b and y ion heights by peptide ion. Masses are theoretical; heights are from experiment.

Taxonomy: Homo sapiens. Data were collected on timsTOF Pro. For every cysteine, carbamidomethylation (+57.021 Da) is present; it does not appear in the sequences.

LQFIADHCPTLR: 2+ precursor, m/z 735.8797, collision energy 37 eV
242.150 <519> = b2
288.203 <279> = y2
389.218 <999> = b3
389.251 <384> = y3
486.303 <692> = y4
502.302 <864> = b4
646.334 <451> = y5
688.366 <432> = b6
783.393 <509> = y6
825.425 <375> = b7
898.420 <211> = y7
969.457 <711> = y8
985.456 <106> = b8
1082.541 <749> = y9
1229.609 <509> = y10

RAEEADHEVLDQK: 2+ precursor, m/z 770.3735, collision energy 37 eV
228.146 <470> = b2
275.171 <410> = y2
357.188 <340> = b3
390.198 <480> = y3
503.282 <839> = y4
557.268 <579> = b5
602.351 <320> = y5
672.295 <999> = b6
809.354 <120> = b7
868.452 <410> = y7
938.396 <529> = b8
1037.465 <270> = b9
1150.549 <350> = b10
1265.576 <120> = b11
1383.639 <370> = y12
1393.634 <500> = b12

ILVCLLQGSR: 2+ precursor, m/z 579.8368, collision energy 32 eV
227.175 <511> = b2
262.151 <685> = y2
319.172 <372> = y3
447.231 <697> = y4
486.274 <685> = b4
560.315 <511> = y5
599.359 <232> = b5
673.399 <732> = y6
833.430 <918> = y7
932.498 <999> = y8
1045.582 <302> = y9

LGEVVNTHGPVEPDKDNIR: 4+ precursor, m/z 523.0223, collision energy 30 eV
288.203 <340> = y2
300.155 <404> = b3
380.701 <432> = y6²⁺
399.224 <326> = b4
402.246 <999> = y3
429.227 <482> = y7²⁺
454.235 <531> = b9²⁺
493.749 <276> = y8²⁺
517.273 <574> = y4
591.809 <872> = y10²⁺
620.320 <602> = y11²⁺
645.368 <411> = y5
688.849 <369> = y12²⁺
739.373 <298> = y13²⁺
760.395 <170> = y6
796.395 <638> = y14²⁺
845.929 <234> = y15²⁺
857.448 <588> = y7
907.463 <213> = b9
986.490 <298> = y8
1085.559 <276> = y9
1182.611 <404> = y10
1239.633 <241> = y11

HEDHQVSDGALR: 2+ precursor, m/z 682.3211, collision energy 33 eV
267.109 <895> = b2
382.136 <666> = b3
416.262 <208> = y4
618.321 <437> = y6
647.253 <999> = b5
717.389 <749> = y7
845.448 <229> = y8
948.381 <833> = b8
982.506 <458> = y9
1097.533 <791> = y10